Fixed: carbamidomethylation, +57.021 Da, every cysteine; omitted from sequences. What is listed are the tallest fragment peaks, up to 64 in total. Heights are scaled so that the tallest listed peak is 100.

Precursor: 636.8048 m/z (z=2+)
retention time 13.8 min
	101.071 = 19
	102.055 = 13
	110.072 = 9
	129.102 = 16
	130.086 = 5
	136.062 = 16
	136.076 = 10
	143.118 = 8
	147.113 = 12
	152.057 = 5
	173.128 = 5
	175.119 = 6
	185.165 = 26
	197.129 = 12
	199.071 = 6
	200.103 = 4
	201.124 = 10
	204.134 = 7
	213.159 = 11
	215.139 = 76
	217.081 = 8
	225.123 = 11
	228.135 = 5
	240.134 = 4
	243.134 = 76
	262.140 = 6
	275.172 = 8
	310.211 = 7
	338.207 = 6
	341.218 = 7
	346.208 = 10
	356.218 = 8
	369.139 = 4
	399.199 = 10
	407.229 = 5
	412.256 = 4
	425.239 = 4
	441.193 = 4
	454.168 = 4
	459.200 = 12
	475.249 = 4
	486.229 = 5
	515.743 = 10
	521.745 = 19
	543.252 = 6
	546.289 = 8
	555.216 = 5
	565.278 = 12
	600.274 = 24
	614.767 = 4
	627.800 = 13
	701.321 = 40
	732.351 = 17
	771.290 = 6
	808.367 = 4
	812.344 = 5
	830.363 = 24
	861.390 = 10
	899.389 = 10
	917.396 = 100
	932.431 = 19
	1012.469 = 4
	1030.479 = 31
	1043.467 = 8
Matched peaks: 147.113 [y1 +K], 262.140 [y2 +D], 399.199 [y3 +H], 486.229 [y4 +S], 543.252 [y5 +G], 600.274 [y6 +G], 701.321 [y7 +T], 830.363 [y8 +E], 917.396 [y9 +S], 459.200 [y9(2+)], 1030.479 [y10 +I], 515.743 [y10(2+)], 243.134 [b2 +EL], 356.218 [b3 +I], 129.102 [y1-H2O], 130.086 [y1-NH3], 899.389 [y9-H2O], 1012.469 [y10-H2O], 225.123 [b2-H2O], 338.207 [b3-H2O], 425.239 [b4-H2O], 102.055 [a1], 215.139 [a2], 627.800 [precursor-H2O(2+)], 173.128 [internal IS-CO], 199.071 [internal SE-H2O], 201.124 [internal IS], 217.081 [internal SE], 110.072 [imm. H]
Ranking:
1. ELISETGGSHDK (confidence 99%)
Elemental formula: C52H85N15O22
Intensity explained: 65%
Bond coverage: 10 of 11
Neutral mass: 1271.595 Da
Stretches of unproven order: E1-L2

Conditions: Source organism: Homo sapiens. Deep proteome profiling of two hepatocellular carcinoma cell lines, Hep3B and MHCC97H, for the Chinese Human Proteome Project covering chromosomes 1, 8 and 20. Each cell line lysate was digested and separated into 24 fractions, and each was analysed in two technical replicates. Ions fragmented via HCD.